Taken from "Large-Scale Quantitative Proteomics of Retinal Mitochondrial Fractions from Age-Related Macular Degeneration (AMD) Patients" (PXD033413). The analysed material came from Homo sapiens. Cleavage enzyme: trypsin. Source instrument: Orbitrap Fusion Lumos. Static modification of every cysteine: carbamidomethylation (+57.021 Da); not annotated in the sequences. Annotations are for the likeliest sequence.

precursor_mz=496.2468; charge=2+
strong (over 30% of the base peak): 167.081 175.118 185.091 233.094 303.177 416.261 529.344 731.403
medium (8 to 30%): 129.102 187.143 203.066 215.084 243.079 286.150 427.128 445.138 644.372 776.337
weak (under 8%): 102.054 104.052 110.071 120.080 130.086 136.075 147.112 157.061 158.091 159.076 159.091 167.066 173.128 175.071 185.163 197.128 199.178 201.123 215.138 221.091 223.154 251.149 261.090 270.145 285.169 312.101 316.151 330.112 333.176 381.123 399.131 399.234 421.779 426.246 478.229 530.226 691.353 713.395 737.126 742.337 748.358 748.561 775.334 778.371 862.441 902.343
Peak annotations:
y1	175.118
y2	303.177
y3	416.261
y4	529.344
y5	644.372
y6	731.403
y7	862.441
b2	261.090
y1-NH3	158.091
y2-H2O	285.169
y2-NH3	286.150
y3-NH3	399.234
y6-H2O	713.395
b2-H2O	243.079
b3-H2O	330.112
b4-H2O	445.138
a1	102.054
a2	233.094
int SD-CO	175.071
int SD	203.066
int SDI	316.151
immonium M	104.052
Candidate sequences:
1. EMSDIIQR, very strong, 99%
Modified residues: none; Chemical formula: C40H70N12O15S; Theoretical neutral mass: 990.4804 Da; Precursor mass error: -1.4 ppm; Share of listed intensity explained: 62%; Bond coverage: 7 of 7; Protein match: Guanine nucleotide-binding protein G(t) subunit alpha-1 (GNAT1, P11488); Observed mass: 990.479 Da; Residues the ladder does not order: none